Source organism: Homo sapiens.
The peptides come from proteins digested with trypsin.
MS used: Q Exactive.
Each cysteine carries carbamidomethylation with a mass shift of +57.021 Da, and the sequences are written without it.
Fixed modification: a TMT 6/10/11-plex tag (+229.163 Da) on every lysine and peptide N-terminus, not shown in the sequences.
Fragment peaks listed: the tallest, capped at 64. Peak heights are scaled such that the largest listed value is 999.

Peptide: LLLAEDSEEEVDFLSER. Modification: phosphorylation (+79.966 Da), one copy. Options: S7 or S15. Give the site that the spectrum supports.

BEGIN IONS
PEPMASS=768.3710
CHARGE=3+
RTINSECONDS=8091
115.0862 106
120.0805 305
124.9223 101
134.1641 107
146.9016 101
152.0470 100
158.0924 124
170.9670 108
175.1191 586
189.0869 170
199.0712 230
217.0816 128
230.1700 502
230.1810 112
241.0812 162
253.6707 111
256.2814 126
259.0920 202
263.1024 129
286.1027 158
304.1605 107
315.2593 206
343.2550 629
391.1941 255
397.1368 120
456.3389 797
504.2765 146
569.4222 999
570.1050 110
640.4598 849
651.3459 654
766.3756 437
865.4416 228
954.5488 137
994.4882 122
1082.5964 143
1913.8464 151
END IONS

ion(s): y3 at 391.1941, y5 at 651.3459 and y6 at 766.3756 | fits: S7 | does not fit: S15. With the modification at S7, the peptide reads LLLAEDS(ph)EEEVDFLSER.

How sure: 0.99
Peak labels:
y1	175.1191
y2	304.1605
y3	391.1941
y4	504.2765
y5	651.3459
y6	766.3756
y7	865.4416
y8	994.4882
b1	343.2550
b2	456.3389
b3	569.4222
b4	640.4598
y1-NH3	158.0924
b8-H3PO4	1082.5964
a1	315.2593
int. SE-CO	189.0869
int. SE-H2O	199.0712
int. SE	217.0816
int. EE-H2O	241.0812
int. EE	259.0920
int. DF	263.1024
Imm-F	120.0805
whole tag	230.1700